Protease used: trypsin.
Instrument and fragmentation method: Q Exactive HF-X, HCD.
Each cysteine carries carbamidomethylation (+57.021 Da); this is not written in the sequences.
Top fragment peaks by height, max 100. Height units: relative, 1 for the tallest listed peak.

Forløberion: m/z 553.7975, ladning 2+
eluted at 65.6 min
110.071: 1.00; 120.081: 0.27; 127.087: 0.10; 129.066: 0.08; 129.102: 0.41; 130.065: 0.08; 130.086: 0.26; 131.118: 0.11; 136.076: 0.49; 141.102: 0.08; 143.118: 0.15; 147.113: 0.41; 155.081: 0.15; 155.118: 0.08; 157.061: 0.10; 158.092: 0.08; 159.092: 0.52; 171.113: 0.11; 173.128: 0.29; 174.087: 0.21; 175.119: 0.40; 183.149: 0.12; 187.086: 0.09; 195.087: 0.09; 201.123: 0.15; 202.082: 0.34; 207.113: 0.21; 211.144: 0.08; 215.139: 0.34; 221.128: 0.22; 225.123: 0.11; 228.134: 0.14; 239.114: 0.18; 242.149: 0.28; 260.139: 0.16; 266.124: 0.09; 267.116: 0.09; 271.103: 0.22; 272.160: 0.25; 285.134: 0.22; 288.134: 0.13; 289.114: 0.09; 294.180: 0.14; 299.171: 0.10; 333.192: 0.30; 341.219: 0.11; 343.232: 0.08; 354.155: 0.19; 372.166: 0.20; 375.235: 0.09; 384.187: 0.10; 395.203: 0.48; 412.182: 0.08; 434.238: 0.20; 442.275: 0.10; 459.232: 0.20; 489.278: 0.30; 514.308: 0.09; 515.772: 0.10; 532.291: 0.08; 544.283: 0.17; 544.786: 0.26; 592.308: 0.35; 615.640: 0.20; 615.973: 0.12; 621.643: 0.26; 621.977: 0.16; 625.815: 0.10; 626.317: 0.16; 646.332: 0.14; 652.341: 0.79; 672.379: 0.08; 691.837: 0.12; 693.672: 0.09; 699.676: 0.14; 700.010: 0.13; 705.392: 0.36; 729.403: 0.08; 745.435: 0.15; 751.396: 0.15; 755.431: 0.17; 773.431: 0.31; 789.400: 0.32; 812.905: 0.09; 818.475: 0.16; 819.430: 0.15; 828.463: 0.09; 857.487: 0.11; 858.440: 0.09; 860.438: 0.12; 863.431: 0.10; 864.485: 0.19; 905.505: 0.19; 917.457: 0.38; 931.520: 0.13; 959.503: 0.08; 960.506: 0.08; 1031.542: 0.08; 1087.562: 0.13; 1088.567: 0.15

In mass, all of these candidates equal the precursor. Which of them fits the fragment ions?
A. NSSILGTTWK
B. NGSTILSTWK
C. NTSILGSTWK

A = NSSILGTTWK. How many b and y ions does each candidate match? 9 for A, 3 for B and 3 for C.

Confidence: 99%
Labelled peaks: y1-H2O+ 129.102, y1-NH3+ 130.086, y1+ 147.113, W immonium 159.092, a2+ 174.087, b2+ 202.082, b3-H2O+ 271.103, int LGT 272.160, b3+ 289.114, y2+ 333.192, b4-H2O+ 384.187, y3+ 434.238, parent-H2O++ 544.786, y5+ 592.308, y6+ 705.392, y7+ 818.475, y8+ 905.505